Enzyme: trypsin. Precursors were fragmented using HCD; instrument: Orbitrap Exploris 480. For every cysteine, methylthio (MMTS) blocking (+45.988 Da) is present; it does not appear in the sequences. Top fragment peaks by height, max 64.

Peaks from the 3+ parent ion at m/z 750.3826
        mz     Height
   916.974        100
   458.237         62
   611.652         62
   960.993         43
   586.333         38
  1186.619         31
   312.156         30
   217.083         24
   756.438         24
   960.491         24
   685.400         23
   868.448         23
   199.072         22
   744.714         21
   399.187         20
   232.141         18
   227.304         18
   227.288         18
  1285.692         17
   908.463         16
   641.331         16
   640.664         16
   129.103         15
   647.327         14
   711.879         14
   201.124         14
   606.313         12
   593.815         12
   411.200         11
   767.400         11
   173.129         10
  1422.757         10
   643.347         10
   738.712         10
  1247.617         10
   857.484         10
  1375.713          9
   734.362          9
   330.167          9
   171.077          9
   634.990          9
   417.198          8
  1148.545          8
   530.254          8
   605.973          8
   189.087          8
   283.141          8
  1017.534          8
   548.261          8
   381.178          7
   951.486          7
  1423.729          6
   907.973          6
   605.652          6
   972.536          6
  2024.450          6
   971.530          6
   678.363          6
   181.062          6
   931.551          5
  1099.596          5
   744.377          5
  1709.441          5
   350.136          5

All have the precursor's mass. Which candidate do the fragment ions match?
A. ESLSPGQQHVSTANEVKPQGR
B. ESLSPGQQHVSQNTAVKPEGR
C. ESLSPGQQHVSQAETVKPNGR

B

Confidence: 0.99
What each peak is: 173.129 = int. SL-28; 189.087 = a2; 199.072 = b2-18; 201.124 = int. SL; 217.083 = b2; 232.141 = y2; 283.141 = int. PGQ; 312.156 = b3-18; 330.167 = b3; 399.187 = b4-18; 411.200 = int. PGQQ; 417.198 = b4; 458.237 = y4; 548.261 = int. PGQQH; 586.333 = y5; 593.815 = y11(2+); 640.664 = y18(3+); 643.347 = y12(2+); 647.327 = int. PGQQHV; 685.400 = y6; 711.879 = y13(2+); 744.377 = parent-18(3+); 744.714 = parent-17(3+); 756.438 = y7; 767.400 = y14-17(2+); 857.484 = y8; 868.448 = y16(2+); 907.973 = y17-18(2+); 908.463 = y17-17(2+); 916.974 = y17(2+); 951.486 = y18-18(2+); 960.491 = y18(2+); 960.993 = y18(2+) isotope; 971.530 = y9; 972.536 = y9 isotope; 1099.596 = y10; 1186.619 = y11; 1285.692 = y12; 1422.757 = y13